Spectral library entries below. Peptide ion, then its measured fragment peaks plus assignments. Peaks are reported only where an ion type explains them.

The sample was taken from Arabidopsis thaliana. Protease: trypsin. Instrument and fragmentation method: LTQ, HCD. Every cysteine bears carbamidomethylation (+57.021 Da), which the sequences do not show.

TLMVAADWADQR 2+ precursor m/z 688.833
- 104.05 (18) <M immonium>
- 171.11 (12) <int(VA)>
- 175.12 (17) <y1>
- 187.14 (83) <a2>
- 203.12 (25) <int(MV-CO)>
- 215.14 (100) <b2>
- 231.12 (15) <int(MV)>
- 303.18 (53) <y2>
- 346.18 (37) <b3>
- 675.32 (32) <y5>
- 790.34 (20) <y6>
- 861.38 (35) <y7>
- 932.42 (58) <y8>
- 1031.49 (29) <y9>
- 1162.53 (23) <y10>
Confidence in the match: 99%